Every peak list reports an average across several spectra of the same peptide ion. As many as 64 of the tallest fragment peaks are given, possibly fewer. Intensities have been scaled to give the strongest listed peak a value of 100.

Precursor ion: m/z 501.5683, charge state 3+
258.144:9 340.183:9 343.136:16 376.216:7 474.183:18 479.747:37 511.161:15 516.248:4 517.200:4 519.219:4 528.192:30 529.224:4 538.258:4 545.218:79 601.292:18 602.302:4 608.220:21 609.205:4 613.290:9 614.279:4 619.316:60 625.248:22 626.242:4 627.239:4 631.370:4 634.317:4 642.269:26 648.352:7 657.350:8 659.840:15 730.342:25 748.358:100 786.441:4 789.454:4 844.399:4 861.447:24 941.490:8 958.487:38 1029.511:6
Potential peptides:
* NNNMAPLEENTQK, probability 99%
Chemical formula: C60H99N19O24S
Monoisotopic mass: 1501.6831 Da
Ion assignments: 258.144 = y2-17, 340.183 = int PLE, 343.136 = b3, 376.216 = y3, 474.183 = b4, 479.747 = y8(2+), 528.192 = b5-17, 545.218 = b5, 601.292 = y5-18, 602.302 = y5-18+i, 614.279 = a6, 619.316 = y5, 625.248 = b6-17, 626.242 = b6-17+i, 642.269 = b6, 730.342 = y6-18, 748.358 = y6, 844.399 = y7-17, 861.447 = y7, 941.490 = y8-17, 958.487 = y8, 1029.511 = y9

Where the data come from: Species of origin: Zea mays. Which fragmentation method? CID.